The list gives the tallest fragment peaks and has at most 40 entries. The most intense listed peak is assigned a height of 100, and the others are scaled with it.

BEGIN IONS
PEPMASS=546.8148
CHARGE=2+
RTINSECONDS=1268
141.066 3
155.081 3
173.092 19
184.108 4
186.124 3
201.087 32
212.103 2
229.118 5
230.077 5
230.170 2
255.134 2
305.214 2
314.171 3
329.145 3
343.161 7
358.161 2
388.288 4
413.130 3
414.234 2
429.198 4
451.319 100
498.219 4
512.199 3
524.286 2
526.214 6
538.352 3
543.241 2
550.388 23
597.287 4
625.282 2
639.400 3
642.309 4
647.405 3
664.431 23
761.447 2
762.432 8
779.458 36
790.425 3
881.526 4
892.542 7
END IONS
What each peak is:
y1 451.319
y2 550.388
y3 664.431
y4 779.458
y5 892.542
b2 201.087
b3 314.171
b4 429.198
b5 543.241
b6 642.309
y3-NH3 647.405
y4-H2O 761.447
y4-NH3 762.432
b5-NH3 526.214
b6-NH3 625.282
a2 173.092
int. ID 229.118
int. DN 230.077
int. DNV 329.145
int. IDN 343.161
int. EID 358.161
whole tag 305.214
Proposed sequence: AEIDNVK(tmtpro)
Confidence: firm
Modified residues: a TMTpro tag on K7; Formula: C41[13C]7H82N10[15N]2O16; Calculated monoisotopic mass: 1091.6147 Da; Error: +0.3 ppm; Intensity explained: 85%; Backbone bonds with an ion: 5 of 6; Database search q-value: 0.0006; Protein: Keratin, type II cytoskeletal 5 (KRT5, P13647)

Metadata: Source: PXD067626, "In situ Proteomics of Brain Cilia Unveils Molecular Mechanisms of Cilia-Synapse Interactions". The sample under study is from Mus musculus. Streptavidin bead enrichment of biotinylated proteins, on-bead trypsin digestion, TMTpro labelling, pooling, high-pH reversed-phase fractionation (6 or 12 fractions); nanoLC on Accucore C18 with FAIMS on Orbitrap Exploris 480 or Ascend, HCD MS2. Conditions of this sample: extract: streptavidin-enriched biotinylated proteins; fraction: fraction 2. Protease for the digest: trypsin. Precursor fragmentation: HCD.